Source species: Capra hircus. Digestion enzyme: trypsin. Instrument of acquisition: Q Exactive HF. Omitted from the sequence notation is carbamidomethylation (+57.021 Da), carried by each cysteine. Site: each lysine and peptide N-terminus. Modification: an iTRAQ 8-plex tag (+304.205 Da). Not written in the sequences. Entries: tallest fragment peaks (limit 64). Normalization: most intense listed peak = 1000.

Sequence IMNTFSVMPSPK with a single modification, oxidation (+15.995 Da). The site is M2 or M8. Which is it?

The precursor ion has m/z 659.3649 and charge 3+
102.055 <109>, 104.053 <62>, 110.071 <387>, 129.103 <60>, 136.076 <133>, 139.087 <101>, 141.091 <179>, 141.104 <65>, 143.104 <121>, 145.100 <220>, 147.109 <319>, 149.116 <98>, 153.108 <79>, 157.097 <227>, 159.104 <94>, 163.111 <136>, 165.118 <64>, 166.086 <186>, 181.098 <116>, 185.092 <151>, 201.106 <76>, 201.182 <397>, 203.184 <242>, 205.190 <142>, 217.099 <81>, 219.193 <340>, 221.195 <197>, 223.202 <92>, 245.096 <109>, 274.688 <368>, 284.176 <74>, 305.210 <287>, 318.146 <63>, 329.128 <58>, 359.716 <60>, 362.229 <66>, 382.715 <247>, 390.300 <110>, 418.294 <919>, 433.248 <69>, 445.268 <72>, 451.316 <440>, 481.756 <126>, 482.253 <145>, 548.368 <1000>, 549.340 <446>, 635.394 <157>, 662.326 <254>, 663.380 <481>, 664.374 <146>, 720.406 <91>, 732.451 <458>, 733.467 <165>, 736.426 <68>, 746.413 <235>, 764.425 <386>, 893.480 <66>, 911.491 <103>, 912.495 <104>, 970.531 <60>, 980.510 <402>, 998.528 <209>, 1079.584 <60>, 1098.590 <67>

site: M8 | peptide: IMNTFSVM[Oxidation]PSPK. Supporting ion data: b(2) at 549.340, b(3) at 663.380 and b(4) at 764.425. Fit: M8, not M2.

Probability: 99%
Annotated peaks:
104.05,Imm-M
157.10,PS-CO internal
185.09,PS internal
217.10,M[Oxidation]P-CO internal
245.10,M[Oxidation]P internal
274.69,y(2) 2+
305.21,tag ion
390.30,a(1)
418.29,b(1)
451.32,y(1)
548.37,y(2)
549.34,b(2)
635.39,y(3)
663.38,b(3)
732.45,y(4)
736.43,a(4)
746.41,b(4)-H2O
764.43,b(4)
893.48,b(5)-H2O
911.49,b(5)
912.50,b(5) isotope
970.53,a(6)
980.51,b(6)-H2O
998.53,b(6)
1079.58,b(7)-H2O